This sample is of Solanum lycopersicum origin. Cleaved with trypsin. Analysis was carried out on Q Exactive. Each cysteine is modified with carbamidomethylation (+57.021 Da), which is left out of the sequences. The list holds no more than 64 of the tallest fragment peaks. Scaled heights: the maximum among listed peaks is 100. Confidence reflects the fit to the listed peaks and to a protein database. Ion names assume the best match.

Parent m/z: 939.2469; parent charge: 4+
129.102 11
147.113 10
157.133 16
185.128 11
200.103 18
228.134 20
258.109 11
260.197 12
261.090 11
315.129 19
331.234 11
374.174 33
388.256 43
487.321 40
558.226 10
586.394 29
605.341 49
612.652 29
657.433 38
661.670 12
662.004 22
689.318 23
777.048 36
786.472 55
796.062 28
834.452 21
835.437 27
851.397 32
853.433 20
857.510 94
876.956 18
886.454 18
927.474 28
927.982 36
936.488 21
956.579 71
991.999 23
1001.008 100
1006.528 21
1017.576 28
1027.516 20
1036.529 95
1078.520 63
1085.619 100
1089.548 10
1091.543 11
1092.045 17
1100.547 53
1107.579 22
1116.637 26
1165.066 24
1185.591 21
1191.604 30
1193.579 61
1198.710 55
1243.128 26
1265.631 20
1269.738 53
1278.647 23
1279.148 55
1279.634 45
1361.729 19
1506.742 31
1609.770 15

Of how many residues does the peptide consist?
Residue count: 37.

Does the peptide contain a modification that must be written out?
No, nothing to report.

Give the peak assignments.
* 147.113 = y1
* 260.197 = y2
* 331.234 = y3
* 388.256 = y4
* 487.321 = y5
* 586.394 = y6
* 657.433 = y7
* 786.472 = y8
* 857.510 = y9
* 956.579 = y10
* 1085.619 = y11
* 1198.710 = y12
* 1269.738 = y13
* 834.452 = b7
* 1006.528 = b9
* 1107.579 = b10
* 835.437 = b16++
* 936.488 = b18++
* 1001.008 = b19++
* 1036.529 = b20++
* 1100.547 = b21++
* 1165.066 = b22++
* 777.048 = b22+++
* 1193.579 = b23++
* 796.062 = b23+++
* 1243.128 = b24++
* 1278.647 = b25++
* 129.102 = y1-H2O
* 876.956 = b17-H2O++
* 927.474 = b18-H2O++
* 927.982 = b18-NH3++
* 991.999 = b19-H2O++
* 1027.516 = b20-H2O++
* 1091.543 = b21-H2O++
* 1092.045 = b21-NH3++
* 157.133 = internal AI-CO
* 185.128 = internal AI
* 200.103 = internal AQ
* 228.134 = internal GVA
* 258.109 = internal QE
* 315.129 = internal QEG
* 1279.148 = b25++ M+1

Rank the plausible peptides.
LIQHENVTATPHLGASTTEAQEGVAIEVAEAVVGALK
Reliability: confident